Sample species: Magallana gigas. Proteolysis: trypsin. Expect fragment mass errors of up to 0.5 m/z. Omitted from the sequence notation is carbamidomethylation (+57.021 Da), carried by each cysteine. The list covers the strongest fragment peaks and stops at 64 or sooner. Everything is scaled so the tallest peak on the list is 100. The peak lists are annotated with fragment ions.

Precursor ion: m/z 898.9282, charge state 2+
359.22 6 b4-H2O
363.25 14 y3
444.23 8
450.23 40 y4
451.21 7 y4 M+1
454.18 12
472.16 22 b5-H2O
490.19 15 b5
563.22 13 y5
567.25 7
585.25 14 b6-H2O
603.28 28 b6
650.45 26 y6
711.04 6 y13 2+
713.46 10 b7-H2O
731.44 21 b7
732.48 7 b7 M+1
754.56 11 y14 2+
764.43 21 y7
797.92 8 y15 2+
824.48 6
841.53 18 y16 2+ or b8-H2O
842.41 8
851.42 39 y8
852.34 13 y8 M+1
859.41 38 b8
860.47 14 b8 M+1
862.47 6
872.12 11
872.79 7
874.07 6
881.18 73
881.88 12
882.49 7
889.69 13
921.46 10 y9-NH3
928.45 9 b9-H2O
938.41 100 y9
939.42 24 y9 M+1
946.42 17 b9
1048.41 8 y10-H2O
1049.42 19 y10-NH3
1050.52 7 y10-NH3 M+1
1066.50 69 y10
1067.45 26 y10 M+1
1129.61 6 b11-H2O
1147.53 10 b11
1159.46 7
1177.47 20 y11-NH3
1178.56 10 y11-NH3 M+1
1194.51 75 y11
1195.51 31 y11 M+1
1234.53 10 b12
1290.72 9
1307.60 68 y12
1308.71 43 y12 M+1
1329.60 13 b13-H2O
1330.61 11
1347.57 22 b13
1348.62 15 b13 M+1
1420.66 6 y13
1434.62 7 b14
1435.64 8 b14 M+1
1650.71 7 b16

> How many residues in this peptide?
Length: 17 residues.

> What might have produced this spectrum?
DSSSILQQSSNSLSTDK
Conf.: 99%

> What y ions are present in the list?
y3, y4, y5, y6, y7, y8, y9, y10, y11, y12, y13, y14 and y15.